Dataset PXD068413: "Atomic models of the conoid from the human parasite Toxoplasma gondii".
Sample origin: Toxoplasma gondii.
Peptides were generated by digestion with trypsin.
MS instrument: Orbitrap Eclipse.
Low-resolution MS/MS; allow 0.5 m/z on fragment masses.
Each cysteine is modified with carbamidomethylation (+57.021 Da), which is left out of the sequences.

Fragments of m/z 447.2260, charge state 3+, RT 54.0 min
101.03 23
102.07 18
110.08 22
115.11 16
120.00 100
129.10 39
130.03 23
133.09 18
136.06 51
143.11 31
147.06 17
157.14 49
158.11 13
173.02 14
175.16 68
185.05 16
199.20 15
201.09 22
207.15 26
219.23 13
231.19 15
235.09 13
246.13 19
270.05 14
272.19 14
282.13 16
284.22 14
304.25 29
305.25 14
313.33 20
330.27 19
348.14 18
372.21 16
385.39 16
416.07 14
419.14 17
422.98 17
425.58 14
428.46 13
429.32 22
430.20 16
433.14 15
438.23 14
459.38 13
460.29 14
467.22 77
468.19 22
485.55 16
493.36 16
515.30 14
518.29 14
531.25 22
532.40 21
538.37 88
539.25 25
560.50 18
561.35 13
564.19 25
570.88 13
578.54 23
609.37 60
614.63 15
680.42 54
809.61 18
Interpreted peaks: 175.16 (y1) | 304.25 (y2) | 467.22 (y3) | 538.37 (y4) | 609.37 (y5) | 680.42 (y6) | 578.54 (y10++) | 313.33 (b3) | 460.29 (b4) | 157.14 (y1-H2O or a2) | 120.00 (F immonium) | 136.06 (Y immonium) | 468.19 (y3 13C) | 539.25 (y4 13C)
Peptide candidates:
#1 ALQFAEAAAYER [secure, 99%]
Mods: none; Chemical formula: C60H90N16O19; Precursor error: -0.5 ppm; Intensity explained: 44%; Bonds covered: 9 of 11; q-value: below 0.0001; Protein match: Transmembrane protein (TGME49_258860, A0A125YTH2); Position in protein: 301-312; Taxon: Toxoplasma gondii